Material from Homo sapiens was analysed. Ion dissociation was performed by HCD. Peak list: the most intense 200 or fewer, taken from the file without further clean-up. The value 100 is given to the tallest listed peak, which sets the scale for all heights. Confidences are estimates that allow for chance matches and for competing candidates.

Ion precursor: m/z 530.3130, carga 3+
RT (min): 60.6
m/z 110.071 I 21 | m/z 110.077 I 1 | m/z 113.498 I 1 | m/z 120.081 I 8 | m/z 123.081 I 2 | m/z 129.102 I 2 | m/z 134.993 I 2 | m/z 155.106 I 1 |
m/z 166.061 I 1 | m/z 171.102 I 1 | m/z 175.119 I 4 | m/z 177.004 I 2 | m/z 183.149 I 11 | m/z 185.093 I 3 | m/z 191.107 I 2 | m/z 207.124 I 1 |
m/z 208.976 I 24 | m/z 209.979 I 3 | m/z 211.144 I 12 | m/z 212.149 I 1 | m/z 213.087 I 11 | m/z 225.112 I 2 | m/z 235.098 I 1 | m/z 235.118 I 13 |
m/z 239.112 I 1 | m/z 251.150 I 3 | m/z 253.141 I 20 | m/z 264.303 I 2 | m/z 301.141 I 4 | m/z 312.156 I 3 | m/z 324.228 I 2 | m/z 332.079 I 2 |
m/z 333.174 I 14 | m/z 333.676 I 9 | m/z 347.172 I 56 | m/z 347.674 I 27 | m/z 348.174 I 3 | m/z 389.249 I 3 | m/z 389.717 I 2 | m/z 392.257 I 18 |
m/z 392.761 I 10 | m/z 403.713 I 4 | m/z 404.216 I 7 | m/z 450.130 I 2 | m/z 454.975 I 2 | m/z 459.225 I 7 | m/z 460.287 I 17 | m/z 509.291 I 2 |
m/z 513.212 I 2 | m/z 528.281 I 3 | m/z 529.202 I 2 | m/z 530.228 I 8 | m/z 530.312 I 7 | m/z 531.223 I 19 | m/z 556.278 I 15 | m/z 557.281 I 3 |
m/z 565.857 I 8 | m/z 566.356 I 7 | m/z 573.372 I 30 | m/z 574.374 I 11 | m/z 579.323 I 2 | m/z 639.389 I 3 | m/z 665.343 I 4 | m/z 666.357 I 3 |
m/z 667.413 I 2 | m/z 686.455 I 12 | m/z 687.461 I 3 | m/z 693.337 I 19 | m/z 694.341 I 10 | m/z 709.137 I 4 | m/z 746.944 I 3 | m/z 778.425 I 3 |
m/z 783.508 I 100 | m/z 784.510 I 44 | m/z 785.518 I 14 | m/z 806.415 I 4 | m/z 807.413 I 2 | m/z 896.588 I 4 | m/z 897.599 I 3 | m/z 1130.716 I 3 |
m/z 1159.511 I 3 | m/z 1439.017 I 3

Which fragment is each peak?
* 175.12 = y1
* 389.25 = y3
* 460.29 = y4
* 573.37 = y5
* 686.46 = y6
* 783.51 = y7
* 392.26 = y7²⁺
* 896.59 = y8
* 1130.72 = y10
* 565.86 = y10²⁺
* 639.39 = y11²⁺
* 213.09 = b2
* 312.16 = b3
* 459.23 = b4
* 556.28 = b5
* 693.34 = b6
* 347.17 = b6²⁺
* 806.42 = b7
* 403.71 = b7²⁺
* 185.09 = a2
* 528.28 = a5
* 665.34 = a6
* 778.43 = a7
* 530.31 = precursor³⁺
* 183.15 = LP-CO internal
* 207.12 = PH-CO internal
* 211.14 = LP internal
* 235.12 = PH internal
* 251.15 = HL internal
* 324.23 = LPL internal
* 110.07 = immonium H
* 120.08 = immonium F
* 212.15 = LP internal iso1
* 347.67 = b6²⁺ iso1
* 348.17 = b6²⁺ iso2
* 392.76 = y7²⁺ iso1
* 557.28 = b5 iso1
* 566.36 = y10²⁺ iso1
* 574.37 = y5 iso1
* 687.46 = y6 iso1
* 694.34 = b6 iso1
* 784.51 = y7 iso1
* 785.52 = y7 iso2
* 807.41 = b7 iso1
* 897.60 = y8 iso1

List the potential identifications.
PDVFPHLPLIAITR
Assignment confidence: 0.99

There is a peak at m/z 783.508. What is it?
Assignment for m/z 783.508: y7, i.e. the last 7 residues (PLIAITR), charge 1+.

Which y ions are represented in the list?
y1, y3, y4, y5, y6, y7, y8, y10 and y11.

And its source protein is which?
Lon protease homolog, mitochondrial (LONP1, P36776), residues 118 to 131.

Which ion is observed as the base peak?
m/z 783.508 is labelled y7, which refers to the last 7 residues (PLIAITR), charge 1+.